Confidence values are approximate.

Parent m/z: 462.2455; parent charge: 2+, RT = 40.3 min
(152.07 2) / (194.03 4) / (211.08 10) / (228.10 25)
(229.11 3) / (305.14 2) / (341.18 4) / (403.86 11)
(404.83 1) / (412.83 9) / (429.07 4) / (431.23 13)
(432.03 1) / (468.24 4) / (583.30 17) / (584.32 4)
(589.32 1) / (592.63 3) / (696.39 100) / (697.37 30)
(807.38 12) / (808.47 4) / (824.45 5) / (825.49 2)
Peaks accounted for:
305.14	y3
468.24	y4
583.30	y5
696.39	y6
824.45	y7
412.83	y7++
228.10	b2
341.18	b3
807.38	y7-NH3
403.86	y7-H2O++
211.08	b2-NH3
584.32	y5 iso1
697.37	y6 iso1
808.47	y7-NH3 iso1
825.49	y7 iso1
Interpretation: VQLDYSAK (confident, 99%)
Modified residues: none
Formula: C41H66N10O14
Precursor error: +0.5 ppm
Protein: PB1 domain-containing protein (mhp683, Q5ZZM4)

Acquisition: Organisms in this study: Mesomycoplasma hyopneumoniae 232 and Mycoplasma feriruminatoris. Recorded for this sample: strain: 232; material: cells; medium: Hayflick medium without glucose with 0.5% sodium pyruvate; time: 48 h growth. Digestion protease: trypsin. Mass spectrometer LTQ Orbitrap Velos, fragmentation CID. Fragment m/z values are accurate only to about 0.5.